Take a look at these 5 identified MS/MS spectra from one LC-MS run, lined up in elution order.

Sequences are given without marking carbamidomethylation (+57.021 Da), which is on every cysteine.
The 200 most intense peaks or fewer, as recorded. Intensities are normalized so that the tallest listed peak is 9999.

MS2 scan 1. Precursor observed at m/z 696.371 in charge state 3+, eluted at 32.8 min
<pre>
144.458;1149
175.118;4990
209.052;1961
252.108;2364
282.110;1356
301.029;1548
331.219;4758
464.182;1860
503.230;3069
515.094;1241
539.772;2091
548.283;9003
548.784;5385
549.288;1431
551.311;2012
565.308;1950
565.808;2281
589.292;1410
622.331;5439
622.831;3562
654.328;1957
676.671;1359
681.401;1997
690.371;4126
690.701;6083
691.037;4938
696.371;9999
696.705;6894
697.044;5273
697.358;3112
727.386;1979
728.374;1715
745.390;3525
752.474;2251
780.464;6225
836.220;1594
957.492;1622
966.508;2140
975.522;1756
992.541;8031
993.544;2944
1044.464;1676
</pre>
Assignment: RPAATLAVPDHNVPTTDRR, 90%
Formula: C88H147N31O28
Share of listed intensity explained: 82%
Cleavages seen: 8 of 18
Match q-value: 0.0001
Neutral mass: 2086.091 Da
Residues the ladder does not order: R1-A7, P9-D10, P14-D17
Fragment matches: 175.12 = y1 +R, 331.22 = y2 +R, 745.39 = y6, 548.28 = y9++ +HNV, 654.33 = y11++ +PD, 681.40 = b7, 780.46 = b8 +V, 992.54 = b10 +PD, 565.31 = b11++ +H, 622.33 = b12++ +N, 727.39 = y6-H2O, 728.37 = y6-NH3, 539.77 = y9-NH3++, 957.49 = y18-NH3++, 975.52 = b10-NH3, 752.47 = a8, 690.37 = precursor-H2O+++, 690.70 = precursor-NH3+++, 696.37 = precursor+++, 252.11 = HN internal, 548.78 = y9++ isotope, 549.29 = y9++ 2nd isotope, 565.81 = b11++ isotope, 622.83 = b12++ isotope, 691.04 = precursor-NH3+++ isotope, 696.71 = precursor+++ isotope, 697.04 = precursor+++ 2nd isotope, 993.54 = b10 isotope

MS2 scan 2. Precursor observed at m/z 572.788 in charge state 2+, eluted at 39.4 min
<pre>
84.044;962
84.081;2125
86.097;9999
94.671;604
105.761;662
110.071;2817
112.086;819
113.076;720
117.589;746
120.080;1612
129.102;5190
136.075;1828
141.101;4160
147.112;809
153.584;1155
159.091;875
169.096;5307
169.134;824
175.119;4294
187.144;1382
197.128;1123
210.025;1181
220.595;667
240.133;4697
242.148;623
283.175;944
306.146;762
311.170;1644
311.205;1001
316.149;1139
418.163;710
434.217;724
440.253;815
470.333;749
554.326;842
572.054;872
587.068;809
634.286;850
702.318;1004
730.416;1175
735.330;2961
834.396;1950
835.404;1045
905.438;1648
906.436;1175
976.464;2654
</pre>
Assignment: APAAVTAWSDR, 99%
Formula: C50H77N15O16
Share of listed intensity explained: 44%
Cleavages seen: 6 of 10
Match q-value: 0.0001
Neutral mass: 1143.561 Da
Residues the ladder does not order: A1-P2, A7-D10
Fragment matches: 175.12 = y1 +R, 634.29 = y5, 735.33 = y6 +T, 834.40 = y7 +V, 905.44 = y8 +A, 976.46 = y9 +A, 169.10 = b2 +AP, 240.13 = b3 +A, 311.17 = b4 +A, 141.10 = a2, 283.18 = a4, 242.15 = AAV internal, 112.09 = immonium R-NH3, 159.09 = immonium W, 835.40 = y7 isotope, 906.44 = y8 isotope

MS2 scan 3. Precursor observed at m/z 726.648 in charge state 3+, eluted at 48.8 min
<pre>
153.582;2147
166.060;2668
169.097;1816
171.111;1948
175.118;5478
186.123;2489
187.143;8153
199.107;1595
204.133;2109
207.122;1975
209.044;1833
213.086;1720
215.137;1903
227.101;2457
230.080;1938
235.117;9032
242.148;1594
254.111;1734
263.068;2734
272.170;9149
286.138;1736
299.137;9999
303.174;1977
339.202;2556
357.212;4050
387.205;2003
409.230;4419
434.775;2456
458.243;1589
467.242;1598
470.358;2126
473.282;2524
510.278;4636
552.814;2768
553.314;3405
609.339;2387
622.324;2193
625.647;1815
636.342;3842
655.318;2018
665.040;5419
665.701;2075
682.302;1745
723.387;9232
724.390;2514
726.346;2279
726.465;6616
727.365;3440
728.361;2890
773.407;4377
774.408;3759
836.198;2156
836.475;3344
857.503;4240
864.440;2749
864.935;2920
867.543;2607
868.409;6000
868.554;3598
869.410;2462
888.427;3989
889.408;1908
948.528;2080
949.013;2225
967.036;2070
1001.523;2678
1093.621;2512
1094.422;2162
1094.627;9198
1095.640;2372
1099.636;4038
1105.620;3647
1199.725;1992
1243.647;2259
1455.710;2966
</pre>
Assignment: YYM[Oxidation]DYTGCGNTLNVTHPR, 90%
Formula: C93H136N26O31S2
Share of listed intensity explained: 21%
Cleavages seen: 7 of 17
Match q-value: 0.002
Neutral mass: 2176.922 Da
Residues the ladder does not order: Y1-T11
Fragment matches: 175.12 = y1 +R, 272.17 = y2 +P, 409.23 = y3 +H, 510.28 = y4 +T, 609.34 = y5 +V, 723.39 = y6 +N, 836.48 = y7 +L, 299.14 = a2, 724.39 = y6 isotope
Likely co-fragmented peptide: TIPHSGKPDELIDHYGIGAR (3+), giving 215.14 = b2, 303.17 = y3, 473.28 = y5, 636.34 = y6, 773.41 = y7, 888.43 = y8, 1455.71 = y13

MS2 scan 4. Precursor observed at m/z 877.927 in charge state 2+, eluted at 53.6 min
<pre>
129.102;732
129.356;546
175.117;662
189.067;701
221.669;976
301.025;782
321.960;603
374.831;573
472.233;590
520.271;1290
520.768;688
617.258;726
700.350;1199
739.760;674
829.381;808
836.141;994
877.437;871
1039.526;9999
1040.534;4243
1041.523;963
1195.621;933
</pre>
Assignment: LGMEEGVPIEHGMVTR, 90%
Formula: C74H123N21O24S2
Share of listed intensity explained: 72%
Cleavages seen: 6 of 15
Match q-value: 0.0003
Neutral mass: 1753.839 Da
Residues the ladder does not order: L1-E5, P8-I9, H11-T15
Fragment matches: 175.12 = y1 +R, 700.35 = y6, 829.38 = y7 +E, 1039.53 = y9 +PI, 520.27 = y9++, 1195.62 = y11 +GV, 617.26 = b6, 189.07 = GM internal, 520.77 = y9++ isotope, 1040.53 = y9 isotope

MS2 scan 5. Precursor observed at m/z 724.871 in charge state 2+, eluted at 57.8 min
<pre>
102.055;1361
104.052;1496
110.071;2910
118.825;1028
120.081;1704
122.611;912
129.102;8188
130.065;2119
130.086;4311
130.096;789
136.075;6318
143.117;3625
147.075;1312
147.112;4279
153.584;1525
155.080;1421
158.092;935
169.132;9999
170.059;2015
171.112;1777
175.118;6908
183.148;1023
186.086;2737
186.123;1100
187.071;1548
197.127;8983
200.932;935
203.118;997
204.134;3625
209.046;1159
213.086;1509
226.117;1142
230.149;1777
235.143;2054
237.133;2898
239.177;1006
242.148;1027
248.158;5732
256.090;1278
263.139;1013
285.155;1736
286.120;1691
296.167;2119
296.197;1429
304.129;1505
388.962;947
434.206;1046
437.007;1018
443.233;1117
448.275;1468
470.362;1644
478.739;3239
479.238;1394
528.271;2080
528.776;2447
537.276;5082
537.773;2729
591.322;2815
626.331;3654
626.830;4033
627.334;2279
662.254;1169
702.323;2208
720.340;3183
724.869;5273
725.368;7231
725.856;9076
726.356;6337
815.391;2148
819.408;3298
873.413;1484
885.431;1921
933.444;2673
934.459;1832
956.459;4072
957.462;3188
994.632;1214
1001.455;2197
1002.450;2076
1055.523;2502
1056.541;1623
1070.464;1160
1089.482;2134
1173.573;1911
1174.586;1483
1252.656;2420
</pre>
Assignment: [Gln->pyro-Glu]-QRAESFLGESITK, 90%
Formula: C63H101N17O22
Share of listed intensity explained: 23%
Cleavages seen: 5 of 12
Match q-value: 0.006
Neutral mass: 1447.727 Da
Residues the ladder does not order: Q1-F6, G8-E9, S10-I11
Fragment matches: 147.11 = y1 +K, 248.16 = y2 +T, 448.28 = y4 +SI, 702.32 = b6, 815.39 = b7 +L, 1001.46 = b9 +GE, 129.10 = y1-H2O, 130.09 = y1-NH3, 230.15 = y2-H2O, 1070.46 = b10-H2O, 724.87 = precursor++, 102.06 = immonium E, 120.08 = immonium F, 725.37 = precursor++ isotope, 1002.45 = b9 isotope

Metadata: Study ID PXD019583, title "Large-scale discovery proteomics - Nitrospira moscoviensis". This sample is of Nitrospira moscoviensis origin. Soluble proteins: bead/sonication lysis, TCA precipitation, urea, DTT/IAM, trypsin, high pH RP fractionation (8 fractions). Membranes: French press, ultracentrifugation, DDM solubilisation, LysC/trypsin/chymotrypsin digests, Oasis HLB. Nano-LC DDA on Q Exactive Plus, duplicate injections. Digestion enzyme: trypsin.